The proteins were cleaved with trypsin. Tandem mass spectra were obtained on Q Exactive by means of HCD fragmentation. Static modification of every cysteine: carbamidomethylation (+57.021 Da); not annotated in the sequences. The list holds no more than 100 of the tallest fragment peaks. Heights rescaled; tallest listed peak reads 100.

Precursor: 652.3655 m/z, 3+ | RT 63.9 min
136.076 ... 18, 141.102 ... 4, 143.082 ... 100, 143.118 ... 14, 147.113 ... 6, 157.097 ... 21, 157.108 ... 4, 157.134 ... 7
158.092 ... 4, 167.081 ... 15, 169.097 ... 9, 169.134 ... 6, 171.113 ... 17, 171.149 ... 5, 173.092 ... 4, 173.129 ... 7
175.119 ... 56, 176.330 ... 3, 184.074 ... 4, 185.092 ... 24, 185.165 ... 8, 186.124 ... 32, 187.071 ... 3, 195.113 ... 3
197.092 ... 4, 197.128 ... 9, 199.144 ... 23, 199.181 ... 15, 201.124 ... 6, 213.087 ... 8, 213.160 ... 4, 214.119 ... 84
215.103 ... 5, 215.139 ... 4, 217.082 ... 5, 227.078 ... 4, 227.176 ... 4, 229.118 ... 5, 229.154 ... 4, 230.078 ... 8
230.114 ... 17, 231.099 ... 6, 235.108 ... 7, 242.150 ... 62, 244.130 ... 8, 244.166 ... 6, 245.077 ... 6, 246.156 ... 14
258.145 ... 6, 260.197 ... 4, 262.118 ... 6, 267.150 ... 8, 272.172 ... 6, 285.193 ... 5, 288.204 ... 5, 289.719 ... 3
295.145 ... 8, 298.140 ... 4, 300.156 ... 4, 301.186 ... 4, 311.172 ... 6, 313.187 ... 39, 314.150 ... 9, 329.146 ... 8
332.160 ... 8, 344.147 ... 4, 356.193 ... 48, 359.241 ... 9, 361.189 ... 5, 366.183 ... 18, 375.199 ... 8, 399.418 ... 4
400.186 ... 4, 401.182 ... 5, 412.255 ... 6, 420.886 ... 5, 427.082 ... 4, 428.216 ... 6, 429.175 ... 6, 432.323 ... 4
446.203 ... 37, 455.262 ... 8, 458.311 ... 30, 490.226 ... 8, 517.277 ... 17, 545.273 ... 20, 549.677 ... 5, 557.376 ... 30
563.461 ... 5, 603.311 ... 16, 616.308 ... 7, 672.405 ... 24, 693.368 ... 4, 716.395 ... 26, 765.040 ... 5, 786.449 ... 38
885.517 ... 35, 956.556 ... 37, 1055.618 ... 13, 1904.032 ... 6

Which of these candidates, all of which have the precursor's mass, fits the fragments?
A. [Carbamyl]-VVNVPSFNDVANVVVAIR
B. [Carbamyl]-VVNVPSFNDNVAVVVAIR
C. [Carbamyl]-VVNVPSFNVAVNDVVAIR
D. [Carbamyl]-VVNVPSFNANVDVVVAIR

The peptide is [Carbamyl]-VVNVPSFNVAVNDVVAIR (C).

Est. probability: 90%
Peak labels:
  143.082 b1
  242.150 b2
  175.119 y1
  356.193 b3
  313.187 internal VNV
  786.449 y7
  446.203 internal PSFN
  956.556 y9
  885.517 y8
  458.311 y4
  557.376 y5
  672.405 y6
  545.273 internal PSFNV
  1055.618 y10
  314.150 internal PSF-H2O
  359.241 y3
  329.146 internal VND
  455.262 b4
  332.160 internal PSF
  616.308 internal PSFNVA
  311.172 internal NVP
  428.216 internal VNDV
  361.189 internal FNV
  288.204 y2
  400.186 internal AVND
  157.108 y1-H2O
  158.092 y1-NH3